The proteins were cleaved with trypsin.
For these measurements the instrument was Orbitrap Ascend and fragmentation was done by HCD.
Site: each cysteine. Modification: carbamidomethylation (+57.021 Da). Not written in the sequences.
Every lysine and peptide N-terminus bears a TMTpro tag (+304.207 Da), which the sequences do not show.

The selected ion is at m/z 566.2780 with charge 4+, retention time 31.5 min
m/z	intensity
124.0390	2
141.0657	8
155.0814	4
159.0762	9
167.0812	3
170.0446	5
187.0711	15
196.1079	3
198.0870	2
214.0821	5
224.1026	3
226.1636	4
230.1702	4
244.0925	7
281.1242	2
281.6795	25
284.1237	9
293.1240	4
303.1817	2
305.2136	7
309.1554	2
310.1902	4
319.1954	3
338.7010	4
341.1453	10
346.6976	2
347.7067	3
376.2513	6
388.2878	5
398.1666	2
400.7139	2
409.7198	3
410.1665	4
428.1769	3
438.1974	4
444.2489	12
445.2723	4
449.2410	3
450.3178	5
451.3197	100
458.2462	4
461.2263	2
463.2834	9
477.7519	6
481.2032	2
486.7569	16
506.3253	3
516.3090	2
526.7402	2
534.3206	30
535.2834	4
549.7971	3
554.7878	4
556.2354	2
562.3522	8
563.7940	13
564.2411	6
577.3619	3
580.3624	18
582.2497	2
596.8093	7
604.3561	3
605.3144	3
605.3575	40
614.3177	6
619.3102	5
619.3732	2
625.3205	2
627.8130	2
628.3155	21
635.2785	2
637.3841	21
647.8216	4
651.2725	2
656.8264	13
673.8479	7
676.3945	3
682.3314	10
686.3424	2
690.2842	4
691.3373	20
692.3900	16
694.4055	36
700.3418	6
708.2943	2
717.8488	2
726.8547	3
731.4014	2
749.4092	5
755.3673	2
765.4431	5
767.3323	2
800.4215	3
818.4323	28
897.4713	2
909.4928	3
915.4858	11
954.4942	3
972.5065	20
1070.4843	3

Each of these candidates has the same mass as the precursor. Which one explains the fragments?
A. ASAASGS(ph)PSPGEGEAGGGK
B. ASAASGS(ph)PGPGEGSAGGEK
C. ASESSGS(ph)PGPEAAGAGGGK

B. Matched fragment ions of the b and y series: 10 for A, 19 for B and 4 for C.

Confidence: near certain, 99%
Fragment ions: y1 451.3197 | b4 605.3575 | y4 694.4055 | b3 534.3206 | b7-H3PO4 818.4323 | y2-H2O²⁺ 281.6795 | y3 637.3841 | b9-H3PO4 972.5065 | y2 580.3624 | b5 692.3900 | int. GE 187.0711 | b8-H3PO4 915.4858 | int. GPGE 341.1453 | int. SA 159.0762 | b2 463.2834 | int. PGE 284.1237 | int. SA-H2O 141.0657 | y2-H2O 562.3522 | int. GEG 244.0925 | y12²⁺ 673.8479 | y10²⁺ 596.8093 | intact tag 305.2136 | b1 376.2513 | b6 749.4092 | y5 765.4431 | b2-H2O 445.2723 | int. PG 155.0814 | y1²⁺ 226.1636 | int. PGPGE 438.1974 | y4-H2O²⁺ 338.7010 | y3-H2O²⁺ 310.1902 | b9 1070.4843 | a4 577.3619 | a3 506.3253 | int. PGEGS 428.1769 | y4-H2O 676.3945 | y4²⁺ 347.7067 | y7 909.4928 | y3²⁺ 319.1954 | b3-H2O 516.3090 | y3-H2O 619.3732 | b6-H2O 731.4014 | y11²⁺ 625.3205 | int. PGPG 309.1554